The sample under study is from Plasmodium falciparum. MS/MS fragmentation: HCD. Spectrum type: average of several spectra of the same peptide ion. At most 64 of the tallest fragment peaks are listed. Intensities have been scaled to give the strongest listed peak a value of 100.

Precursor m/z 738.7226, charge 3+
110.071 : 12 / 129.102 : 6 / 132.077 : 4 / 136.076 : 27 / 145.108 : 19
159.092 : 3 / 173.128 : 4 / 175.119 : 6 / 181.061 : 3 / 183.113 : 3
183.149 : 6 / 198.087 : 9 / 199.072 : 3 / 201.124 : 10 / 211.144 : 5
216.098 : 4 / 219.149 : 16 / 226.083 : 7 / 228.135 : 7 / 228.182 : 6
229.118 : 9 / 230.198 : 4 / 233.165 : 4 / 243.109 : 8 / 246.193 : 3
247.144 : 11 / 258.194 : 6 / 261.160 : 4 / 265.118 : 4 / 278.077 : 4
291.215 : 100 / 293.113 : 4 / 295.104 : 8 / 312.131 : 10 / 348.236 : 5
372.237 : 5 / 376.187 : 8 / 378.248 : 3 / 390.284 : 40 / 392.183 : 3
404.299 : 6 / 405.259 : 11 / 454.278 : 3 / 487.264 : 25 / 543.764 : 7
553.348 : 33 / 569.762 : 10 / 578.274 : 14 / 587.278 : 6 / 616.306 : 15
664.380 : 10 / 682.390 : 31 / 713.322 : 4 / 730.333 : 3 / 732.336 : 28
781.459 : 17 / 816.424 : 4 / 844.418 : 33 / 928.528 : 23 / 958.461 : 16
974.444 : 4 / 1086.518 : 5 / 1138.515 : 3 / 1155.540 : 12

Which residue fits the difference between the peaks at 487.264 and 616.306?
The interval measures 129.042 and matches glutamate (E), residue mass 129.043.

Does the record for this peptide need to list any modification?
Yes - an iTRAQ 4-plex tag on the N-terminus and an iTRAQ 4-plex tag on K16.

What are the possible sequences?
[iTRAQ4plex]-LNDEDINQSIFVEYVK[iTRAQ4plex]
Confidence: secure

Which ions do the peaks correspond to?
{"291.215": "y1", "390.284": "y2", "553.348": "y3", "844.418": "b6", "682.390": "y4", "136.076": "immonium Y", "487.264": "b3", "928.528": "y6", "145.108": "intact tag", "781.459": "y5", "958.461": "b7", "219.149": "int. FV-28", "616.306": "b4", "1155.540": "b9-18", "247.144": "int. FV", "201.124": "int. SI", "664.380": "y4-18", "198.087": "int. QS-18", "229.118": "int. DI", "243.109": "int. NQ", "376.187": "int. FVE", "228.135": "int. IN", "258.194": "b1", "372.237": "b2", "1086.518": "b8", "173.128": "int. SI-28", "233.165": "int. IF-28", "261.160": "int. IF", "265.118": "int. EY-28", "713.322": "b5-18", "216.098": "int. QS", "293.113": "int. EY", "816.424": "a6", "230.198": "a1", "392.183": "int. VEY", "183.113": "int. SI-18"}

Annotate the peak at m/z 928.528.
At m/z 928.528: y6, corresponding to the last 6 residues (FVEYVK), charge 1+.

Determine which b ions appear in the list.
b1, b2, b3, b4, b6, b7 and b8.